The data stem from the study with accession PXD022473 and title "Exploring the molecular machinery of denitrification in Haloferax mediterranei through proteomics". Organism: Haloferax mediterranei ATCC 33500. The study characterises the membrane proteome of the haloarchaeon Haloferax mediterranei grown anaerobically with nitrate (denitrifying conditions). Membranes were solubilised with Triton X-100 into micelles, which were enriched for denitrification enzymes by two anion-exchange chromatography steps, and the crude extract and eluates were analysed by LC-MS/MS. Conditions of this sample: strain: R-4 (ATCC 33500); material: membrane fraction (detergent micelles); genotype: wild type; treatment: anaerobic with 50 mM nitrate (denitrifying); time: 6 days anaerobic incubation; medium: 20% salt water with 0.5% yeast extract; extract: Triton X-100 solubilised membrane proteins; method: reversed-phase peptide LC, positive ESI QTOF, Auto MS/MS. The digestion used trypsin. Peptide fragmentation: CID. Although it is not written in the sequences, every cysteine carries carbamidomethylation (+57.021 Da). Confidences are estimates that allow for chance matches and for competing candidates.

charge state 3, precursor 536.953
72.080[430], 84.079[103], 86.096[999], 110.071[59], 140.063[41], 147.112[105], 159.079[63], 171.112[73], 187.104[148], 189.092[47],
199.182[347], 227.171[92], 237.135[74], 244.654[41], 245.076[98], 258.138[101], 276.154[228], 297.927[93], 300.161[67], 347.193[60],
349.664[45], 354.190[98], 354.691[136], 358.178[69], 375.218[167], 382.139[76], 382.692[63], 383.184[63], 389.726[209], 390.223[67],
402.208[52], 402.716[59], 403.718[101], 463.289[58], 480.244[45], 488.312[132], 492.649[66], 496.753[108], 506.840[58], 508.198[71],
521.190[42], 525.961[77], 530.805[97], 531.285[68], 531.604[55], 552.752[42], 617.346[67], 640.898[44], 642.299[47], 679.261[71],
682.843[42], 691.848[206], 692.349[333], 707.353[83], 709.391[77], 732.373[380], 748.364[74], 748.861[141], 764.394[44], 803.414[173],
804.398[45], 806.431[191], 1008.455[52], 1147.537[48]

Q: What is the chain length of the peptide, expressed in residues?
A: Number of residues: 14.

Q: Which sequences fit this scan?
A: {"LLVHEDVADELVEK": 0.99}

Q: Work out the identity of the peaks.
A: y1 147.112; y2 276.154; y3 375.218; y4 488.312; y4^2 244.654; y5 617.346; y6 732.373; y7 803.414; y7^2 402.208; y11^2 642.299; y12^2 691.848; b2 227.171; b6^2 354.190; b7 806.431; b7^2 403.718; b9^2 496.753; y2-H2O 258.138; y6-NH3^2 358.178; y12-H2O^2 682.843; a2 199.182; precursor-NH3^3 531.285; internal VA 171.112; internal VH 237.135; internal ED 245.076; imm V 72.080; imm K-NH3 84.079; imm L/I 86.096; imm H 110.071; y12^2 isotope 692.349

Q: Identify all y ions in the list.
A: y1, y2, y3, y4, y5, y6, y7, y11 and y12.